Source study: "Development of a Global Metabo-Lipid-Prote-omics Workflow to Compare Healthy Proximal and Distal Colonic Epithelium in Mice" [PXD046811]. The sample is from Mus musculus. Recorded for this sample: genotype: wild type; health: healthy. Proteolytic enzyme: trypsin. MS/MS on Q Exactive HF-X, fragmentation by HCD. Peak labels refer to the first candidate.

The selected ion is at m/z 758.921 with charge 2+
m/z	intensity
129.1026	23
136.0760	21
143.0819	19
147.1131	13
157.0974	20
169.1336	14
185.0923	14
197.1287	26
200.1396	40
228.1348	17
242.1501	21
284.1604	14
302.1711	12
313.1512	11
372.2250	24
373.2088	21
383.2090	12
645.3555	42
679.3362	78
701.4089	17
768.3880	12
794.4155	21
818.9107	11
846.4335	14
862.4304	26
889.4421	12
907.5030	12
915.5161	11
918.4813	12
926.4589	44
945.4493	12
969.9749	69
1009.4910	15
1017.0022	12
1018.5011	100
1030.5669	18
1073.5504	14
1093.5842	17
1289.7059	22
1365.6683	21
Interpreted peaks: 147.1131 = y1 +K, 372.2250 = y3 +PQ, 794.4155 = y7, 907.5030 = y8 +I, 1093.5842 = y9 +W, 1289.7059 = y11 +PV, 645.3555 = y11++, 228.1348 = b2 +NL, 129.1026 = y1-H2O, 200.1396 = a2, 383.2090 = int PVW
Likeliest peptide: NLPVWIGLHDPQK, 0.99
Modified residues: none
Molecular formula: C71H109N19O18
Calculated monoisotopic mass: 1515.8198 Da
Intensity explained: 26%
Backbone bonds with an ion: 6 of 12
Source protein: Regenerating islet-derived protein 4 (Reg4, Q9D8G5)
Location: 88-100
Protein's organism: Mus musculus
Measured neutral mass: 1515.827 Da